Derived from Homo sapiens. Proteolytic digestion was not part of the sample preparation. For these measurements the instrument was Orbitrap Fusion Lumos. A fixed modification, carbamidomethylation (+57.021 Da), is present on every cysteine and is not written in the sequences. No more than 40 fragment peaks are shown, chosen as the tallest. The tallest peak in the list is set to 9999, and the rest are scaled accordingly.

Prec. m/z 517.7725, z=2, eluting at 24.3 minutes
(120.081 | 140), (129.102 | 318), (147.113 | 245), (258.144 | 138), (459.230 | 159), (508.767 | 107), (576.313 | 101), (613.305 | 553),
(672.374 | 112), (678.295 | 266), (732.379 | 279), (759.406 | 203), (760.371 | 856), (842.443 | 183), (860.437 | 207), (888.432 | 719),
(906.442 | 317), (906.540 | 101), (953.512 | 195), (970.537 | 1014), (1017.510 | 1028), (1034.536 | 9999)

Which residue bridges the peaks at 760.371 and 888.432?
Observed 128.061, residue mass 128.059, matched to glutamine (Q).

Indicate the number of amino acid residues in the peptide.
The peptide is 9 residues long.

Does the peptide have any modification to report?
No, none to report.

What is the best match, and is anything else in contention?
RTNSPGFQK
Posterior probability: 0.99

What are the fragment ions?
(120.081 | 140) imm. F, (129.102 | 318) y1-H2O, (147.113 | 245) y1, (258.144 | 138) y2-NH3, (459.230 | 159) b4, (508.767 | 107) parent-H2O 2+, (576.313 | 101) y5, (613.305 | 553) b6,
(672.374 | 112) ?, (678.295 | 266) ?, (732.379 | 279) a7, (759.406 | 203) ?, (760.371 | 856) b7, (842.443 | 183) ?, (860.437 | 207) a8, (888.432 | 719) b8,
(906.442 | 317) ?, (906.540 | 101) ?, (953.512 | 195) ?, (970.537 | 1014) ?, (1017.510 | 1028) ?, (1034.536 | 9999) parent

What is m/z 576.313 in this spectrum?
The identity of the m/z 576.313 peak is y5: the last 5 residues (PGFQK), charge 1+.

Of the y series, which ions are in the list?
y1 and y5.

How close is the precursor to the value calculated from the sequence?
Compared with the calculated m/z (517.7725), the error amounts to 0.0 ppm.